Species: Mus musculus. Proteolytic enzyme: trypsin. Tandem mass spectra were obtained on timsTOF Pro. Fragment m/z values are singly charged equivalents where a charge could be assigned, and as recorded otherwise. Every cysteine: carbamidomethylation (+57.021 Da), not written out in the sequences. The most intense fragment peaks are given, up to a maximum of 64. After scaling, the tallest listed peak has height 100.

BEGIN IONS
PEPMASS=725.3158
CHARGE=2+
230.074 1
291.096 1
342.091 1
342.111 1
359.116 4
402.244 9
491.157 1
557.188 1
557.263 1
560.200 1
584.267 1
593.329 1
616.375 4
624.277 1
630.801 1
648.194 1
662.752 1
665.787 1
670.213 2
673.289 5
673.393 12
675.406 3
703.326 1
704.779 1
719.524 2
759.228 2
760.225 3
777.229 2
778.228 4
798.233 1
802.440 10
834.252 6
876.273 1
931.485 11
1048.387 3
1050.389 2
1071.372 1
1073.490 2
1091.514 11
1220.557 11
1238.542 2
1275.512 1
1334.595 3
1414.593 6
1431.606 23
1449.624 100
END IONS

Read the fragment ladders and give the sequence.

Precursor m/z = 725.3158, charge = 2+, neutral mass = 1448.617 Da.

y ladder from the C-terminus, baseline water + proton = 19.018:
y(n) 402.244: +383.226 = an unresolved gap
y(n) 616.375: +214.131 = a mass that would fit L/I + T
y(n) 673.393: +57.018 = G
y(n) 802.440: +129.047 = E
y(n) 931.485: +129.045 = E
y(n) 1091.514: +160.029 = C(+57.02)
y(n) 1220.557: +129.043 = E
y(n) 1334.595: +114.038 = N
End of the y ladder to MH+: 115.03 = D

The b-ion series, read from the N-terminus, with a start of 1.007 (one proton):
b2 230.074: +229.067 = a mass that would fit D + N
b3 359.116: +129.042 = E
b5 648.194: +289.078 = a mass that would fit C(+57.02) + E
b6 777.229: +129.035 = E
b7 834.252: +57.023 = G
b(n) 1048.387: +214.135 = a mass that would fit L/I + T
b(n) 1275.512: +227.125 = a mass that would fit A + R, or L/I + N, or Q + V
From the end of the b ladder to the whole peptide (MH+, less water): 156.10 = R

From these steps alone: DNECEEG[214.135 Da][227.125 Da]R.

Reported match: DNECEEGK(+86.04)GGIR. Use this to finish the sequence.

- K(+86.04): calculated 214.132, observed 214.135
- GGI: calculated 227.127, observed 227.125
The whole peptide comes to 1448.620 Da, against 1448.617 measured.

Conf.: high
Peak annotations: 1449.624: p; 673.393: y6; 1091.514: y9; 931.485: y8; 1220.557: y10; 802.440: y7; 402.244: y4; 834.252: b7; 359.116: b3; 616.375: y5; 1334.595: y11; 1048.387: b8; 759.228: b6-H2O; 777.229: b6; 1073.490: y9-H2O; 648.194: b5; 1275.512: b11; 342.091: b3-NH3; 230.074: b2